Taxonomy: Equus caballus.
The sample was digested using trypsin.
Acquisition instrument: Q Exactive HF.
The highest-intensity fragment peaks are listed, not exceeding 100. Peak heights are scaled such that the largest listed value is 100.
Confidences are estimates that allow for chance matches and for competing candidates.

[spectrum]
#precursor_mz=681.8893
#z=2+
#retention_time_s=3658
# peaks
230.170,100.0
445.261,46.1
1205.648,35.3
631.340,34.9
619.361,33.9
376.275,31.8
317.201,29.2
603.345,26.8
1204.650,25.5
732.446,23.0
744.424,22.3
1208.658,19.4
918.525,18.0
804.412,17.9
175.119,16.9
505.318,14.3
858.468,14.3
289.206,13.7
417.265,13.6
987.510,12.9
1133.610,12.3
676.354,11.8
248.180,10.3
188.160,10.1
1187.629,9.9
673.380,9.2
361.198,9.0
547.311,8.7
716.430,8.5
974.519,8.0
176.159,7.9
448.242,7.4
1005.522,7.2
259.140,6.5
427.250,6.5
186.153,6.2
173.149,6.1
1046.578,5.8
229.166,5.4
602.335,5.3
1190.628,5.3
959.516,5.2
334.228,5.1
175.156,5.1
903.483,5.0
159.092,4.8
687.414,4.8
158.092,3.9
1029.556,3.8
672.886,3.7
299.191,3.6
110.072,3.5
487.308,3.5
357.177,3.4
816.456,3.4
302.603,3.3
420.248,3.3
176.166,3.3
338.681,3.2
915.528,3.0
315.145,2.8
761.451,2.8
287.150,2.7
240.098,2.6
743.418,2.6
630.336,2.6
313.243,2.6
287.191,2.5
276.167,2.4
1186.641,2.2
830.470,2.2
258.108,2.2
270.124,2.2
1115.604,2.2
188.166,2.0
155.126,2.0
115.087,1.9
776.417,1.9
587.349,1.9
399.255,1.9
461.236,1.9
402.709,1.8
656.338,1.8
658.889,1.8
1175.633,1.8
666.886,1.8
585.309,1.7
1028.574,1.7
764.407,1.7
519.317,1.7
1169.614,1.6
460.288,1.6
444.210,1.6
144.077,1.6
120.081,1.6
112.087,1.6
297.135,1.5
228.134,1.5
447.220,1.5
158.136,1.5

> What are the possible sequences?
(tmt)-SMVEQVAITR
Conf.: 90%
Lower-ranked matches: -

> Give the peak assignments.
230.17 cleaved tag | 317.20 b1 | 804.41 b5 | 175.12 y1 | 289.21 a1 | 676.35 b4 | 547.31 b3 | 974.52 b7 | 448.24 b2 | 259.14 y2-NH3 | 903.48 b6 | 687.41 y6 | 158.09 y1-NH3 | 672.89 parent-H2O^2 | 816.46 y7 | 420.25 a2 | 915.53 y8 | 276.17 y2 | 776.42 a5 | 519.32 a3 | 460.29 y4 | 112.09 immonium R-NH3
Probable second peptide in the scan: (tmt)-SQWLNEK(tmt) [z=2] - 376.28 y1 | 445.26 b2 | 505.32 y2 | 619.36 y3 | 631.34 b3 | 732.45 y4 | 744.42 b4 | 858.47 b5 | 918.53 y5 | 987.51 b6 | 1046.58 y6